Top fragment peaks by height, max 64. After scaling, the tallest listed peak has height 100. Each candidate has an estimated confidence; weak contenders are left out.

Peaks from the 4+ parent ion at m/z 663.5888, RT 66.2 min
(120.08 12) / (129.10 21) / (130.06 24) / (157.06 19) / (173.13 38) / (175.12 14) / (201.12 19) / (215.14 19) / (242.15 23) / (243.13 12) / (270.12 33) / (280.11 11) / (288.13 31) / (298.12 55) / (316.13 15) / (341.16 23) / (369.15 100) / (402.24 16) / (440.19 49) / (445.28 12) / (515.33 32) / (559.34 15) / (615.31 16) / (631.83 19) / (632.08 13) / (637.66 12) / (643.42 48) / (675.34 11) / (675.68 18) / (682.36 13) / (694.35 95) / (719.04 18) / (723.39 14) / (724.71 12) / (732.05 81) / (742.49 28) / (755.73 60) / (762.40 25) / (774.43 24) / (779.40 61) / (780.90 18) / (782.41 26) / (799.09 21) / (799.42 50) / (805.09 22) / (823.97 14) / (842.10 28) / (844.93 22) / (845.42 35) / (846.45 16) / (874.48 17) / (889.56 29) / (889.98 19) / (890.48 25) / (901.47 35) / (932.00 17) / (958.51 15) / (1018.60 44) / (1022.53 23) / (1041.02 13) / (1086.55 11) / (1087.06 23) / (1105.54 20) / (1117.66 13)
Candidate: EWAALGNMSKEDAMVEFVKLLNR (99%)
Modified residues: none | Formula: C117H187N31O35S2 | Calculated monoisotopic mass: 2650.3247 Da | Share of listed intensity explained: 56% | Bond coverage: 16 of 22 | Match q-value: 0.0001 | Protein match: Golgi resident protein GCP60 (ACBD3, Q9H3P7) | Position in protein: 145-167 | Species: Homo sapiens
Annotated peaks:
m/z 120.08: F immonium
m/z 175.12: y1
m/z 242.15: internal-ALG
m/z 288.13: a2
m/z 298.12: b2-H2O
m/z 316.13: b2
m/z 369.15: b3-H2O
m/z 402.24: y3
m/z 440.19: b4-H2O
m/z 445.28: y7++
m/z 515.33: y4
m/z 559.34: y9++
m/z 643.42: y5
m/z 675.34: y17+++
m/z 675.68: y17+++ isotope
m/z 694.35: y18+++
m/z 732.05: y19+++
m/z 742.49: y6
m/z 755.73: y20+++
m/z 779.40: y21+++
m/z 782.41: y13++
m/z 846.45: y14++
m/z 889.56: y7
m/z 889.98: y15++
m/z 890.48: y15++ isotope
m/z 1018.60: y8
m/z 1041.02: y18++
m/z 1117.66: y9

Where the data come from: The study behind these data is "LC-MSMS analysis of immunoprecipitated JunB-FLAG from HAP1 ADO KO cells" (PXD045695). The sample was obtained from Homo sapiens. Recorded for this sample: strain: HAP1; material: cells; genotype: ADO knockout, transfected with JUNB-FLAG plasmid; health: chronic myelogenous leukemia derived cell line; treatment: non-targeting control siRNA; dose: 25 nM siRNA; medium: IMDM; extract: JUNB-FLAG immunoprecipitation (Flag-Trap), Arg-C digest. Fragmentation: HCD; instrument: Orbitrap Eclipse.